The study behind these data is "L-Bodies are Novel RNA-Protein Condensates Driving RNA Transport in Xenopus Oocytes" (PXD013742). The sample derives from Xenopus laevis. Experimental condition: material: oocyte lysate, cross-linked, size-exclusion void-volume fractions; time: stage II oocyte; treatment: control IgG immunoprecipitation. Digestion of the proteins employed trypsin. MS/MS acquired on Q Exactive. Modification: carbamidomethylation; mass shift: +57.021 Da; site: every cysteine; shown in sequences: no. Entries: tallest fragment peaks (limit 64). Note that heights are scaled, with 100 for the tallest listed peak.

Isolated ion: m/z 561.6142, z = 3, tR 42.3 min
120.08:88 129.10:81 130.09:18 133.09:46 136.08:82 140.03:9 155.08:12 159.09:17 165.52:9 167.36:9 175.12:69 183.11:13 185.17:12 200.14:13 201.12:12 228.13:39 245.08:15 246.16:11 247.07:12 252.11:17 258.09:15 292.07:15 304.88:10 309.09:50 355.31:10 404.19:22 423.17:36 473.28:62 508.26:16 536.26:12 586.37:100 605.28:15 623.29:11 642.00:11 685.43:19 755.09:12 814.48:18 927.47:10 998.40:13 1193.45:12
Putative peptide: HNGNISMDEVINIAR, 99%
Mods: none; Elemental formula: C69H115N23O24S; Calculated monoisotopic mass: 1681.8206 Da; Explained intensity: 38%; Species: Xenopus laevis; Precursor neutral mass: 1681.821 Da
What each peak is:
120.08 88 ?
129.10 81 ?
130.09 18 ?
133.09 46 ?
136.08 82 ?
140.03 9 ?
155.08 12 ?
159.09 17 ?
165.52 9 ?
167.36 9 ?
175.12 69 y1
183.11 13 ?
185.17 12 ?
200.14 13 ?
201.12 12 ?
228.13 39 ?
245.08 15 ?
246.16 11 y2
247.07 12 ?
252.11 17 b2
258.09 15 ?
292.07 15 ?
304.88 10 ?
309.09 50 ?
355.31 10 ?
404.19 22 ?
423.17 36 b4
473.28 62 y4
508.26 16 a5
536.26 12 b5
586.37 100 y5
605.28 15 b6-H2O
623.29 11 b6
642.00 11 ?
685.43 19 y6
755.09 12 ?
814.48 18 y7
927.47 10 ?
998.40 13 b9
1193.45 12 ?